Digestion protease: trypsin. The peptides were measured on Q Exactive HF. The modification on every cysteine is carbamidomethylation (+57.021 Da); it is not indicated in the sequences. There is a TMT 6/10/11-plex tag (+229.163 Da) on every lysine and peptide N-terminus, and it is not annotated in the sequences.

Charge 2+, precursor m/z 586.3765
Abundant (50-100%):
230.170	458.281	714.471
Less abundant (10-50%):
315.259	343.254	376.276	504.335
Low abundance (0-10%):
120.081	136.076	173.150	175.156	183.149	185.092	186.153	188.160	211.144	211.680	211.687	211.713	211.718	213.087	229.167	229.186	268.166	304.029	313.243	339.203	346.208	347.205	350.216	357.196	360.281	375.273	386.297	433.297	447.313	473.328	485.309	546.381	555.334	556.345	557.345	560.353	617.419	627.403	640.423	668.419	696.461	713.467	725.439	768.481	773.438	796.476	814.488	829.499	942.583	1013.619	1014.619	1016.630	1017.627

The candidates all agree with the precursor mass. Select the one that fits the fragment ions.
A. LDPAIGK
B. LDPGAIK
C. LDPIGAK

Option C. Number of matched b and y ions: 10 for A, 8 for B and 12 for C.

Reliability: 0.99
Ion assignments: internal PI-CO 183.149 | internal DP-CO 185.092 | internal PI 211.144 | internal DP 213.087 | tag ion 230.170 | internal PIG 268.166 | a1 315.259 | internal PIGA 339.203 | b1 343.254 | y1 376.276 | y2 447.313 | b2 458.281 | y3 504.335 | b3 555.334 | y4 617.419 | a4 640.423 | b4 668.419 | y5 714.471 | b5 725.439 | a6 768.481 | b6 796.476 | y6 829.499